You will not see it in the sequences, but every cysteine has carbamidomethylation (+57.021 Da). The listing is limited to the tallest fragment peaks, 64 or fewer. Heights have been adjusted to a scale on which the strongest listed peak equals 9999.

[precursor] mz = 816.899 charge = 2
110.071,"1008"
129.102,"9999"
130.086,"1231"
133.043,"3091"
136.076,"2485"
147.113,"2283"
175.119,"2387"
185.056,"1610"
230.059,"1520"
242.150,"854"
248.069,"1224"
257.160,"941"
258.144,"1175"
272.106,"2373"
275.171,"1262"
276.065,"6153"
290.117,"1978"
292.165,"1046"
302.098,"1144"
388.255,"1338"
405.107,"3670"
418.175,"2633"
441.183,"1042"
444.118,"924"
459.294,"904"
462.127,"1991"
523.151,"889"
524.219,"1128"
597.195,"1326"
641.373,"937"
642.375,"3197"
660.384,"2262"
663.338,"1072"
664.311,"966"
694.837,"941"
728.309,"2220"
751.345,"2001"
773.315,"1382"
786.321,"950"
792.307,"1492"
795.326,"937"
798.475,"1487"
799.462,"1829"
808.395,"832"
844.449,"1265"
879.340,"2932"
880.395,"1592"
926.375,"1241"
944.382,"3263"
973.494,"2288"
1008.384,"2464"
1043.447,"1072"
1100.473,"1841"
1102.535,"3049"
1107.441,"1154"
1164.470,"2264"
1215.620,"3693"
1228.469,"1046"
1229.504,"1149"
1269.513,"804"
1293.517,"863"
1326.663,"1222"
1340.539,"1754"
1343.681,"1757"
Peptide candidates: no reliable match
Measured neutral mass: 1631.783 Da

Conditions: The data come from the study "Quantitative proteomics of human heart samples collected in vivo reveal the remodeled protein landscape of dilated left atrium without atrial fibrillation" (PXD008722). The specimen is from Homo sapiens. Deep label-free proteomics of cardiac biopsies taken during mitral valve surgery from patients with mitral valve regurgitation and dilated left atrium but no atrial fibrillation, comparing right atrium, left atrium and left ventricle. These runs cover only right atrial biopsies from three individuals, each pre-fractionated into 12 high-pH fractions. Sample conditions: material: right atrium biopsy; clinical group: mitral valve regurgitation; fraction: 2. The sample was digested using trypsin. MS/MS on Q Exactive, fragmentation by HCD.